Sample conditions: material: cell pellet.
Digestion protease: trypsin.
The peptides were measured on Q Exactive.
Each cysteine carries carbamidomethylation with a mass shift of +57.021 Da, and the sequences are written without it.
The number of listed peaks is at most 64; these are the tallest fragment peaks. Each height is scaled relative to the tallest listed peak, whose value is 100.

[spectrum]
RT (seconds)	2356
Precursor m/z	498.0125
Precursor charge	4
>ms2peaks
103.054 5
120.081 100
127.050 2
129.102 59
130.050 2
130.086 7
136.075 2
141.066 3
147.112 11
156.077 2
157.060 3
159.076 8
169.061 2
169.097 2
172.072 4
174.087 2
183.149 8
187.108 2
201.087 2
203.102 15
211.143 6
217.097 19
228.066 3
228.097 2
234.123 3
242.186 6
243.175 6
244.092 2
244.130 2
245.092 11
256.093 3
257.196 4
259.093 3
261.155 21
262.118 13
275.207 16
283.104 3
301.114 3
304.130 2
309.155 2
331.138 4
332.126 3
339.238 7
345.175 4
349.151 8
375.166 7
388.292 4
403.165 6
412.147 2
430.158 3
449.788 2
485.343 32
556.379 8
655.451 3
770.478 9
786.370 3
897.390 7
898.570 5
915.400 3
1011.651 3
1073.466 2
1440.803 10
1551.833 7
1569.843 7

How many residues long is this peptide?
The peptide has 18 residues.

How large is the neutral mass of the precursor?
1988.021 Da, where the mass equals 4 times (m/z − 1.00728).

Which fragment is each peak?
147.112 = y1; 275.207 = y2; 388.292 = y3; 485.343 = y4; 243.175 = y4 2+; 556.379 = y5; 655.451 = y6; 770.478 = y7; 898.570 = y8; 449.788 = y8 2+; 1011.651 = y9; 1440.803 = y13; 1569.843 = y14; 262.118 = b2; 349.151 = b3; 129.102 = y1-H2O; 130.086 = y1-NH3; 257.196 = y2-H2O; 1551.833 = y14-H2O; 245.092 = b2-NH3; 331.138 = b3-H2O; 332.126 = b3-NH3; 234.123 = a2; 141.066 = internal SA-H2O; 159.076 = internal SA; 169.097 = internal AP; 172.072 = internal GN; 183.149 = internal PL-CO; 201.087 = internal AE; 211.143 = internal PL; 242.186 = internal LK; 244.092 = internal NE; 244.130 = internal KD; 259.093 = internal EE; 283.104 = internal EGN-H2O; 301.114 = internal EGN; 339.238 = internal PLK; 430.158 = internal EGNE; 120.081 = imm F

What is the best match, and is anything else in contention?
FNSAEGNEELKDVAPLKK
How sure: very high

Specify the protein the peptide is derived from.
DUF1565 domain-containing protein (HMPREF9195_00873, A0AA87NR68, Treponema medium), residues 344 to 361.

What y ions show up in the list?
y1, y2, y3, y4, y5, y6, y7, y8, y9, y13 and y14.

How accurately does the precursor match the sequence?
Error -0.3 ppm vs. calculated m/z 498.0126.

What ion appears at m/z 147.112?
The m/z 147.112 peak is y1, meaning the last residue (K), charge 1+.